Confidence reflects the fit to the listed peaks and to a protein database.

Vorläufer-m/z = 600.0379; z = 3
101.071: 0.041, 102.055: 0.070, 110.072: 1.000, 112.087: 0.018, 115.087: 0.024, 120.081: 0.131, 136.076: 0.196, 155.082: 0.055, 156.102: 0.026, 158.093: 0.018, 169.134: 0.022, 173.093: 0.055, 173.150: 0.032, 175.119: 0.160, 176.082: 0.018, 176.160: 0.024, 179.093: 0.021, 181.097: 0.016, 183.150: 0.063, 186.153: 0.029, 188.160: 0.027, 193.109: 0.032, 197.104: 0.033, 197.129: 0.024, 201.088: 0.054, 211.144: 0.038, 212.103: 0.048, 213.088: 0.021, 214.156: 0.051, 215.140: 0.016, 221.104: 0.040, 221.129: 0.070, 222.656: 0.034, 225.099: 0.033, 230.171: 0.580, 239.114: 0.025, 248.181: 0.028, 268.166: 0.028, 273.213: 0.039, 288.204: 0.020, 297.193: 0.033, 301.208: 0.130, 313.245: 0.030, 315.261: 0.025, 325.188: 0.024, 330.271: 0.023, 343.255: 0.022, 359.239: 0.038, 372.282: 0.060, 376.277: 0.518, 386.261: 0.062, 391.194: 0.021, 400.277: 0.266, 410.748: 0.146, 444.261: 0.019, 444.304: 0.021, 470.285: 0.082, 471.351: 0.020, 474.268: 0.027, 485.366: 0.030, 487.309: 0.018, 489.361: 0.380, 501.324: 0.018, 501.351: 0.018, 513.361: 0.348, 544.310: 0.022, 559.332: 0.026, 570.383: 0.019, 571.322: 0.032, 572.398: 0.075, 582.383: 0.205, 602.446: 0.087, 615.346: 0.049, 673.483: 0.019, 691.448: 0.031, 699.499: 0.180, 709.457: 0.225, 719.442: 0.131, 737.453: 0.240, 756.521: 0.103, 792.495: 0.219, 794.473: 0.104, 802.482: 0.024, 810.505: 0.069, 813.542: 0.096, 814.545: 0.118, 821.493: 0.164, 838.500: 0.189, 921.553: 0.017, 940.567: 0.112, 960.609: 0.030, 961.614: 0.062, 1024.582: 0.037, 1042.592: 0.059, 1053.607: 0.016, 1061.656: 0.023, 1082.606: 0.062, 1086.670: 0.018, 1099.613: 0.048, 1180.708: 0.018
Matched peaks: 110.072 (imm. H) | 120.081 (imm. F) | 155.082 (internal GP) | 183.150 (internal PL-CO) | 197.104 (internal SH-CO) | 211.144 (internal PL) | 212.103 (internal GGP) | 221.104 (internal HT-H2O) | 225.099 (internal SH) | 230.171 (whole tag) | 239.114 (internal HT) | 268.166 (internal GPL) | 273.213 (a1) | 301.208 (b1) | 325.188 (internal GGPL) | 372.282 (a2) | 376.277 (y1) | 400.277 (b2) | 410.748 (b6-H2O++) | 471.351 (y2-H2O) | 485.366 (a3) | 489.361 (y2) | 513.361 (b3) | 582.383 (b4-H2O) | 602.446 (y3) | 699.499 (y4) | 709.457 (a5) | 719.442 (b5-H2O) | 737.453 (b5) | 756.521 (y5) | 810.505 (a6) | 813.542 (y6) | 838.500 (b6) | 960.609 (y7) | 1024.582 (b8-H2O) | 1042.592 (b8) | 1061.656 (y8) | 1099.613 (b9) | 1180.708 (y9-H2O)
Possible sequences:
- (+229.16)-AVLSHTFGGPLLK(+229.16)	0.99
Chemical formula: C79[13C]8H142N18[15N]2O20
Monoisotopic mass: 1797.0918 Da
Share of listed intensity explained: 67%
Cleavages seen: 11 of 12
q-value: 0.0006
Protein: Zinc finger protein 385A (ZNF385A, Q96PM9)
Location: 56-68
Precursor neutral mass: 1797.092 Da

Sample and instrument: Biological source: Homo sapiens. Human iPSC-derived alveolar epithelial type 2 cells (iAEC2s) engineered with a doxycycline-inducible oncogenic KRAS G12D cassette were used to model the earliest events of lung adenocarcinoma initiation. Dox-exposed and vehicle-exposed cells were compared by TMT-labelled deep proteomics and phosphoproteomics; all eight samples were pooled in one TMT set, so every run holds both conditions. Sample details: strain: iPSC line with NKX2-1 GFP and SFTPC tdTomato reporters; material: iPSC-derived alveolar epithelial type 2 cells; genotype: doxycycline-inducible KRAS G12D in AAVS1; extract: whole proteome; tmt mix: doxycycline vs vehicle. For digestion, trypsin was used. Instrument | Q Exactive HF-X. Fragment m/z values are singly charged equivalents where a charge could be assigned, and as recorded otherwise.